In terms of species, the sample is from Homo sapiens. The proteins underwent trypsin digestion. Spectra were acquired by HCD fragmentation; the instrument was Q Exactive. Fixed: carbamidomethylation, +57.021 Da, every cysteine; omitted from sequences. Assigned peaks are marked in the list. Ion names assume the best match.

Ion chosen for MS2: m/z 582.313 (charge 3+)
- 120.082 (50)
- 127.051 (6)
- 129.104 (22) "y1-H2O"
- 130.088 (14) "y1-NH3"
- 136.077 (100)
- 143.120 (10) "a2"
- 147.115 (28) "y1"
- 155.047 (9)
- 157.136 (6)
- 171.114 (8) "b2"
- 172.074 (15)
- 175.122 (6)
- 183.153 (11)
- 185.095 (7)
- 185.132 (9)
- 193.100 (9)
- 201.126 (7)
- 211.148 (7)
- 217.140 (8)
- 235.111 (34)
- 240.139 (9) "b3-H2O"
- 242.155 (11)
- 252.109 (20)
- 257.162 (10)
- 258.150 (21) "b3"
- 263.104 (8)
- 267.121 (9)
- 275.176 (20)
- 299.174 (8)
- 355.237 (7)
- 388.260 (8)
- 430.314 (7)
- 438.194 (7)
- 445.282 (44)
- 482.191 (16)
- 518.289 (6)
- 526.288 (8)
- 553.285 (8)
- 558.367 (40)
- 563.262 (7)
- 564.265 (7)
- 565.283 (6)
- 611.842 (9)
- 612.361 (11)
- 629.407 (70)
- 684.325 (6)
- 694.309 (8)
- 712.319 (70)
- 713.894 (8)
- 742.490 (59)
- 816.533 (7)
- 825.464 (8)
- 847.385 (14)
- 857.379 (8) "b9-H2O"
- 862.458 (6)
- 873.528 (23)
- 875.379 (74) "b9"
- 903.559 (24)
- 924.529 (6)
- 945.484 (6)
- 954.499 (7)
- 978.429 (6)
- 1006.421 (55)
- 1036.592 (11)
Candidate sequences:
* VASMDSIGNLMVSPPVK, 90%
Modifications: none | Molecular formula: C75H129N19O24S2 | Source protein: Inactive protein-arginine deiminase type-6 (PADI6, Q6TGC4) | Taxon: Homo sapiens | Neutral mass: 1743.917 Da | Order not shown by the fragments: V1-A2, M4-N9, L10-V16